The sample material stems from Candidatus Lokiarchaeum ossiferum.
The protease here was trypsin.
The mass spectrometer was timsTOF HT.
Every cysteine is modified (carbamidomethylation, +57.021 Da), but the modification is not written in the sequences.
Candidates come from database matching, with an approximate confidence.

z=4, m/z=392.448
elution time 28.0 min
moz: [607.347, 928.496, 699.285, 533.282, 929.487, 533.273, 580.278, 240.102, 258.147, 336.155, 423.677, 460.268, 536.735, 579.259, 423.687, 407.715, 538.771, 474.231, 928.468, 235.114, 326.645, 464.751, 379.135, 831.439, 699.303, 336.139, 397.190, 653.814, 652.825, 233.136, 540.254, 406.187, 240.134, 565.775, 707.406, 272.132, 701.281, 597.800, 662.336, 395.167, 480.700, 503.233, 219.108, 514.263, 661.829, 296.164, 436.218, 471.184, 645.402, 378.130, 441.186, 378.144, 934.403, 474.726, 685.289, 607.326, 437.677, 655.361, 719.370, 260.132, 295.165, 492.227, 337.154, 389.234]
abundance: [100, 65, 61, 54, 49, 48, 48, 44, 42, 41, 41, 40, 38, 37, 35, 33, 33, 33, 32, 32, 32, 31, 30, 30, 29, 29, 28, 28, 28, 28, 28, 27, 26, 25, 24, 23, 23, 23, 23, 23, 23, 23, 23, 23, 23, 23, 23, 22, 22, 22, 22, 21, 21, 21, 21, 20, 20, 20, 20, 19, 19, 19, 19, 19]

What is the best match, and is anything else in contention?
- MIQEHPSHFALEK | 0.99

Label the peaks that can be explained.
258.15: y2-H2O, 295.17: y5-H2O^2, 389.23: y3, 395.17: QEH internal, 407.72: y7-NH3^2, 460.27: y4, 464.75: y8^2, 474.23: b12^3, 533.28: y9^2, 540.25: PSHFA internal, 597.80: y10^2, 607.35: y5, 652.83: y11-H2O^2, 661.83: y11^2, 662.34: y11^2+i, 831.44: y7, 928.50: y8

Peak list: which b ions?
b12.